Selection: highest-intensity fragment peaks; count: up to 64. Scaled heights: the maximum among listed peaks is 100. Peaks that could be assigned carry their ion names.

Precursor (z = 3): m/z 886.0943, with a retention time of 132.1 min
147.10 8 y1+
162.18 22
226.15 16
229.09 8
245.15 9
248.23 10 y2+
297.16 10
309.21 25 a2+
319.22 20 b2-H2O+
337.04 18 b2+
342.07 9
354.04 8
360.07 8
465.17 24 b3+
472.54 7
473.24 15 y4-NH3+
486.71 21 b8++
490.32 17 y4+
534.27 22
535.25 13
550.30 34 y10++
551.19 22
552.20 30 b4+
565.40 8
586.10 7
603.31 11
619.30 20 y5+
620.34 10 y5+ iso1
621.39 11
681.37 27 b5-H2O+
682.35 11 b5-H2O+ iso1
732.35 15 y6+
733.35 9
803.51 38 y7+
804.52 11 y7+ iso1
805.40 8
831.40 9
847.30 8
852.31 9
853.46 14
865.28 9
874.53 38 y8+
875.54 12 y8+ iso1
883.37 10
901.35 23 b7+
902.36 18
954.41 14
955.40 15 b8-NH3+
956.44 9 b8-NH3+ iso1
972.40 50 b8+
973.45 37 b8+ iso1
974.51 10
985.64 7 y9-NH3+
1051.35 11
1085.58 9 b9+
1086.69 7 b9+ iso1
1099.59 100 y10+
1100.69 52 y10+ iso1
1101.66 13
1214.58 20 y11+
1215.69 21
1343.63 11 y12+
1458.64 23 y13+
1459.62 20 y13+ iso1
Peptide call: [Acetyl]-FFQSFSDALIDEDPQAALEELTK
Probability correct: 0.70
Other candidates: nothing close
Observed mass: 2655.261 Da

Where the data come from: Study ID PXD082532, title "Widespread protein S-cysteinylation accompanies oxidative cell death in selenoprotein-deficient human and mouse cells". Organisms in this study: Homo sapiens and Mus musculus. In situ TCA precipitation, lysis with NEM thiol blocking, acetone re-precipitation, in-gel trypsin digestion; C18 nanoLC 130-min gradient, Orbitrap Fusion Lumos with FAIMS (-40/-55/-70 V), DDA with HCD and ion-trap MS2. Sample conditions: extract: in-gel tryptic digest. Protease for the digest: trypsin. How were the spectra acquired? On Orbitrap Fusion Lumos, using HCD. MS2 resolution: low (0.5 m/z tolerance).